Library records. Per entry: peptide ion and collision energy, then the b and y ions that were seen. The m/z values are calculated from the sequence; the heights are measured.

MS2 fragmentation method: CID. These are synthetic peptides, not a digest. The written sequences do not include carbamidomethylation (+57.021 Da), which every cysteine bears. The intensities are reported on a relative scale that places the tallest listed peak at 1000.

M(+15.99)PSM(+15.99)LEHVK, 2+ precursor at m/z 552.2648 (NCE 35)
- 245.095	528 <b2>
- 246.181	450 <y2>
- 313.187	39 <y5++>
- 332.127	361 <b3>
- 383.240	532 <y3>
- 386.705	37 <y6++>
- 429.678	215 <b7++>
- 430.221	1000 <y7++>
- 478.747	307 <y8++>
- 479.163	503 <b4>
- 479.212	503 <b8++>
- 512.283	728 <y4>
- 592.247	115 <b5>
- 625.367	374 <y5>
- 721.290	239 <b6>
- 772.402	927 <y6>
- 858.348	413 <b7>
- 859.434	941 <y7>
- 956.487	292 <y8>
- 957.417	688 <b8>

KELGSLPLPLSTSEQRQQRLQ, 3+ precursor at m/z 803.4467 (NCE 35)
- 258.145	17 <b2>
- 260.160	3 <y2>
- 272.664	1 <y4++>
- 363.213	1 <b7++>
- 371.229	25 <b3>
- 416.262	7 <y3>
- 428.250	12 <b4>
- 468.282	6 <b9++>
- 478.773	36 <y7++>
- 515.282	13 <b5>
- 543.294	8 <y8++>
- 544.320	12 <y4>
- 568.340	5 <b11++>
- 586.810	13 <y9++>
- 628.366	92 <b6>
- 637.334	26 <y10++>
- 662.380	10 <b13++>
- 672.379	22 <y5>
- 680.850	26 <y11++>
- 725.419	14 <b7>
- 737.392	19 <y12++>
- 785.918	160 <y13++>
- 828.480	7 <y6>
- 838.503	21 <b8>
- 842.460	26 <y14++>
- 868.981	7 <b16++>
- 890.987	1000 <y15++>
- 933.010	10 <b17++>
- 935.556	10 <b9>
- 947.529	151 <y16++>
- 956.538	21 <y7>
- 991.045	98 <y17++>
- 997.039	7 <b18++>
- 1019.556	292 <y18++>
- 1048.640	10 <b10>
- 1075.090	23 <b19++>
- 1076.098	531 <y19++>
- 1085.581	3 <y8>
- 1131.632	122 <b20++>
- 1135.672	4 <b11>
- 1140.619	329 <y20++>
- 1172.613	2 <y9>
- 1236.720	8 <b12>
- 1273.661	4 <y10>
- 1323.752	2 <b13>
- 1360.693	2 <y11>
- 1452.794	8 <b14>
- 1473.777	1 <y12>
- 1570.830	1 <y13>
- 1736.954	1 <b16>
- 1780.966	1 <y15>

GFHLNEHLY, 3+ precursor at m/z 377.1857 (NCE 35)
- 171.582	3 <b3++>
- 182.081	278 <y1>
- 205.097	37 <b2>
- 216.616	1 <y3++>
- 228.124	14 <b4++>
- 281.137	17 <y4++>
- 285.145	92 <b5++>
- 295.165	120 <y2>
- 338.158	47 <y5++>
- 342.156	81 <b3>
- 349.666	45 <b6++>
- 394.701	71 <y6++>
- 418.196	289 <b7++>
- 432.224	91 <y3>
- 455.240	142 <b4>
- 463.230	681 <y7++>
- 474.738	1000 <b8++>
- 536.764	398 <y8++>
- 561.267	293 <y4>
- 569.283	22 <b5>
- 675.310	28 <y5>
- 698.326	4 <b6>
- 788.394	8 <y6>
- 835.385	26 <b7>

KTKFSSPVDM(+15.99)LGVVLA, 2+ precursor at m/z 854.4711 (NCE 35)
- 302.207	6 <y3>
- 358.245	15 <b3>
- 401.276	5 <y4>
- 438.253	4 <b8++>
- 458.297	8 <y5>
- 505.313	24 <b4>
- 569.284	25 <b10++>
- 571.381	18 <y6>
- 592.345	35 <b5>
- 625.826	11 <b11++>
- 654.337	64 <b12++>
- 679.377	101 <b6>
- 703.871	288 <b13++>
- 718.417	73 <y7>
- 739.900	89 <y14++>
- 753.405	735 <b14++>
- 776.430	19 <b7>
- 790.424	30 <y15++>
- 809.947	1000 <b15++>
- 833.444	57 <y8>
- 875.499	48 <b8>
- 932.512	8 <y9>
- 990.525	144 <b9>
- 1029.565	44 <y10>
- 1116.597	17 <y11>
- 1137.561	29 <b10>
- 1203.629	9 <y12>
- 1250.645	42 <b11>
- 1307.666	15 <b12>
- 1350.697	12 <y13>
- 1406.735	37 <b13>
- 1478.792	6 <y14>
- 1505.803	7 <b14>
- 1579.840	7 <y15>

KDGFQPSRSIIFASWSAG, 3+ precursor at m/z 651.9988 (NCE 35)
- 224.613	1 <b4++>
- 234.108	27 <y3>
- 244.129	4 <b2>
- 301.151	4 <b3>
- 337.169	6 <b6++>
- 420.188	38 <y4>
- 448.219	9 <b4>
- 502.251	25 <b9++>
- 507.220	55 <y5>
- 558.793	459 <b10++>
- 576.278	65 <b5>
- 578.257	60 <y6>
- 597.817	336 <y11++>
- 615.336	578 <b11++>
- 641.333	55 <y12++>
- 673.330	21 <b6>
- 688.870	118 <b12++>
- 689.859	23 <y13++>
- 724.388	246 <b13++>
- 725.325	104 <y7>
- 760.362	33 <b7>
- 767.904	183 <b14++>
- 827.423	20 <y15++>
- 838.409	41 <y8>
- 860.944	635 <b15++>
- 904.460	1000 <b16++>
- 913.447	12 <y17++>
- 916.464	5 <b8>
- 939.979	24 <b17++>
- 951.493	7 <y9>
- 1003.496	13 <b9>
- 1038.526	3 <y10>
- 1116.580	8 <b10>
- 1194.627	1 <y11>
- 1281.659	2 <y12>

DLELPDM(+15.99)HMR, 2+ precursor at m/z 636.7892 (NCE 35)
- 229.118	123 <b2>
- 306.159	25 <y2>
- 353.144	7 <y5++>
- 358.161	333 <b3>
- 401.670	129 <y6++>
- 443.218	41 <y3>
- 458.212	250 <y7++>
- 471.245	98 <b4>
- 484.213	12 <b8++>
- 522.734	88 <y8++>
- 549.733	43 <b9++>
- 568.298	51 <b5>
- 579.276	117 <y9++>
- 590.254	69 <y4>
- 683.325	18 <b6>
- 705.281	112 <y5>
- 802.333	1000 <y6>
- 830.360	17 <b7>
- 915.418	175 <y7>
- 967.419	26 <b8>
- 1044.460	65 <y8>
- 1098.459	23 <b9>
- 1157.544	2 <y9>

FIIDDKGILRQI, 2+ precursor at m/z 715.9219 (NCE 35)
- 260.160	21 <y2>
- 261.160	247 <b2>
- 350.229	3 <y6++>
- 374.244	72 <b3>
- 395.211	2 <b7++>
- 414.277	88 <y7++>
- 416.262	231 <y3>
- 471.790	313 <y8++>
- 489.271	164 <b4>
- 508.295	3 <b9++>
- 529.304	737 <y9++>
- 529.346	737 <y4>
- 585.846	720 <y10++>
- 586.345	438 <b10++>
- 604.298	181 <b5>
- 642.388	386 <y11++>
- 642.430	386 <y5>
- 650.375	151 <b11++>
- 699.451	1000 <y6>
- 732.393	45 <b6>
- 789.414	73 <b7>
- 827.546	618 <y7>
- 902.498	122 <b8>
- 942.573	519 <y8>
- 1015.582	78 <b9>
- 1057.600	400 <y9>
- 1170.684	321 <y10>
- 1171.683	247 <b10>
- 1283.768	5 <y11>
- 1299.742	3 <b11>

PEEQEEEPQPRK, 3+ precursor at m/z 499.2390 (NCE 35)
- 147.113	9 <y1>
- 200.637	17 <y3++>
- 227.103	183 <b2>
- 303.214	5 <y2>
- 313.193	915 <y5++>
- 356.145	138 <b3>
- 377.714	200 <y6++>
- 400.267	509 <y3>
- 442.235	187 <y7++>
- 484.204	160 <b4>
- 506.757	13 <y8++>
- 528.325	101 <y4>
- 570.786	95 <y9++>
- 613.246	227 <b5>
- 625.378	661 <y5>
- 635.307	1000 <y10++>
- 675.302	72 <b11++>
- 699.828	607 <y11++>
- 742.289	345 <b6>
- 754.421	58 <y6>
- 871.332	286 <b7>
- 883.463	11 <y7>
- 968.384	10 <b8>
- 1012.506	11 <y8>
- 1096.443	13 <b9>
- 1140.564	1 <y9>